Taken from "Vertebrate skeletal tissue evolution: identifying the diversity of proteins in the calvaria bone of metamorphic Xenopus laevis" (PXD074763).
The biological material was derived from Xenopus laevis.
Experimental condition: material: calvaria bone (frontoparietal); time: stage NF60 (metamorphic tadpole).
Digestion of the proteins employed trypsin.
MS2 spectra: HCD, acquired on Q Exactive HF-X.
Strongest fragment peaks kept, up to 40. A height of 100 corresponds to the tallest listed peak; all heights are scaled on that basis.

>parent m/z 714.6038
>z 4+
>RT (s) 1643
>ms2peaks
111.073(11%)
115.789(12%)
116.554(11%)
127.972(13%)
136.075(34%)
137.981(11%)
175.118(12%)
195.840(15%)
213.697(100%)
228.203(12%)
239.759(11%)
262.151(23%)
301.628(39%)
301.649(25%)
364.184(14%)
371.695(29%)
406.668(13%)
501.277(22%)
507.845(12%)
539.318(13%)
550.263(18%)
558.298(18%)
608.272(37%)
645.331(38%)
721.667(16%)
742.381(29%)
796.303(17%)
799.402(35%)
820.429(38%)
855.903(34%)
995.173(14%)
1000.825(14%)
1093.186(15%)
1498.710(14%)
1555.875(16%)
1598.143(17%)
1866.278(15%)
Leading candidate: GLTGPIGPP[Oxidation]GPGGAP[Oxidation]GDKGEAGP[Oxidation]AGPSGPTGAR (confidence 15%); alternatively GLTGPIGPPGP[Oxidation]GGAP[Oxidation]GDKGEAGP[Oxidation]AGPSGPTGAR (confidence 15%); alternatively GLTGPIGPP[Oxidation]GP[Oxidation]GGAP[Oxidation]GDKGEAGPAGPSGPTGAR (confidence 5%)
Observed mass: 2854.386 Da
Peak identities, taking the likeliest candidate:
y1 175.118
y8 2+ 371.695
y5 501.277
b6 539.318
y6 558.298
y7 645.331
y25 3+ 721.667
y8 742.381
y9 799.402
y19 2+ 855.903